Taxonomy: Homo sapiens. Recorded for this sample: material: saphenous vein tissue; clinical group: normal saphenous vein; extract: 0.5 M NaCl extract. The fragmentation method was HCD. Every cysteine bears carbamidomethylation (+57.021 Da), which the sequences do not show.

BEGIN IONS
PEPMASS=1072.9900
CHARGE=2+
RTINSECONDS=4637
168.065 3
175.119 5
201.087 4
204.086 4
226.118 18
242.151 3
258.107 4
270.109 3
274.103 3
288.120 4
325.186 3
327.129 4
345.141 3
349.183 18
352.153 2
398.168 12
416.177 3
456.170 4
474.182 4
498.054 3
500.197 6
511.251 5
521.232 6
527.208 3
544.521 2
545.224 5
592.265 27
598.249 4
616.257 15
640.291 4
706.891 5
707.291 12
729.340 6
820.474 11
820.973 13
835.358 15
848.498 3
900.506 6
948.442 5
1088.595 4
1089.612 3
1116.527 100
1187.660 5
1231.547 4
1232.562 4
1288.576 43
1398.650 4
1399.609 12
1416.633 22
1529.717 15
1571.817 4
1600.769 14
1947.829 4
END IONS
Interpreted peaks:
175.119 y1
349.183 y3
521.232 y5
592.265 y6
707.291 y7
835.358 y8
948.442 y9
1116.527 y11
1231.547 y12
1288.576 y13
1416.633 y14
1529.717 y15
1600.769 y16
201.087 b2
288.120 b3
474.182 b5
545.224 b6
616.257 b7
729.340 b8
1399.609 y14-NH3
270.109 b3-H2O
456.170 b5-H2O
527.208 b6-H2O
598.249 b7-H2O
242.151 LQ internal
258.107 ADA internal
274.103 SAD internal
345.141 SADA internal
398.168 QGDP internal
Candidate: AESADAALQGDPALQDAGDSSR (99%)
Modifications: none
Elemental formula: C85H137N27O38
Monoisotopic mass: 2143.9618 Da
Precursor error: +1.7 ppm
Matched intensity: 75%
Bond coverage: 16 of 21
From protein: Glycophorin-C (GYPC, P04921)
Location: 102-123
Species: Homo sapiens
Measured neutral mass: 2143.965 Da